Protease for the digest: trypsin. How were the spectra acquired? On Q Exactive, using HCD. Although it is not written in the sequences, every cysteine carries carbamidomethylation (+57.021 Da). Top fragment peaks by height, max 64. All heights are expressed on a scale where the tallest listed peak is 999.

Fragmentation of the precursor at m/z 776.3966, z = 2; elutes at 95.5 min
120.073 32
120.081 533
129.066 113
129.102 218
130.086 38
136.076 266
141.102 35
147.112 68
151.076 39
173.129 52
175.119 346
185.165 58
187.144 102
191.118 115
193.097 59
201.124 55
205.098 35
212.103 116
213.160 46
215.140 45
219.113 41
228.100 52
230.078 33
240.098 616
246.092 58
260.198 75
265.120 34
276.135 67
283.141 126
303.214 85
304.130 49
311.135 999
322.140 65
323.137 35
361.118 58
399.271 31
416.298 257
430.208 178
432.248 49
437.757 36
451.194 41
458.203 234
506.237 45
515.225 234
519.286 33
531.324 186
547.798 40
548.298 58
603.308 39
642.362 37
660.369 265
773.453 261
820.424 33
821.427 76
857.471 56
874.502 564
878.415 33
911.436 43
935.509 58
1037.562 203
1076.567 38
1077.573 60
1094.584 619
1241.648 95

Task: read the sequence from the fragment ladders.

The precursor at m/z 776.3966 with charge 2+ has a neutral mass of 1550.779 Da.

y series from the C-terminal end, starting value H2O + H+ (19.018):
y1 175.119: +156.101 = R
y2 303.214: +128.095 = K
y3 416.298: +113.084 = L/I
y4 531.324: +115.026 = D
y5 660.369: +129.045 = E
y6 773.453: +113.084 = L/I
y7 874.502: +101.049 = T
y8 1037.562: +163.060 = Y
y9 1094.584: +57.022 = G
y10 1241.648: +147.064 = F
Interval from the last y ion to the full peptide (MH+): 310.14 = perhaps F + Y (order unknown)

b-ion ladder, read starting at the N-terminus, from a single proton (1.007):
b? 240.098: +239.091 = a stretch of undetermined residues
b? 311.135: +71.037 = A
b? 458.203: +147.068 = F
b? 515.225: +57.022 = G

Combined: (239.091 Da)AFGYTLEDLKR. These steps give only the mass of each gap. L is written for L/I.

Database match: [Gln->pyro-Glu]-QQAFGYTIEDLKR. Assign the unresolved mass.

239.091 = [Gln->pyro-Glu]-QQ (calculated 239.091)
Total: 1550.773 Da calculated, 1550.779 Da from the precursor.

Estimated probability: 0.99
Peak assignments:
| m/z | ion |
|---|---|
| 175.12 | y1 |
| 303.21 | y2 |
| 416.30 | y3 |
| 531.32 | y4 |
| 660.37 | y5 |
| 773.45 | y6 |
| 874.50 | y7 |
| 437.76 | y7++ |
| 1037.56 | y8 |
| 519.29 | y8++ |
| 1094.58 | y9 |
| 547.80 | y9++ |
| 1241.65 | y10 |
| 240.10 | b2 |
| 311.14 | b3 |
| 458.20 | b4 |
| 515.23 | b5 |
| 399.27 | y3-NH3 |
| 642.36 | y5-H2O |
| 857.47 | y7-NH3 |
| 1076.57 | y9-H2O |
| 212.10 | a2 |
| 283.14 | a3 |
| 430.21 | a4 |
| 187.14 | TI-CO internal |
| 191.12 | AF-CO internal |
| 205.10 | FG internal |
| 215.14 | TI internal |
| 219.11 | AF internal |
| 265.12 | YT internal |
| 276.14 | AFG internal |
| 304.13 | GYT-H2O internal |
| 322.14 | GYT internal |
| 120.08 | imm. F |
| 136.08 | imm. Y |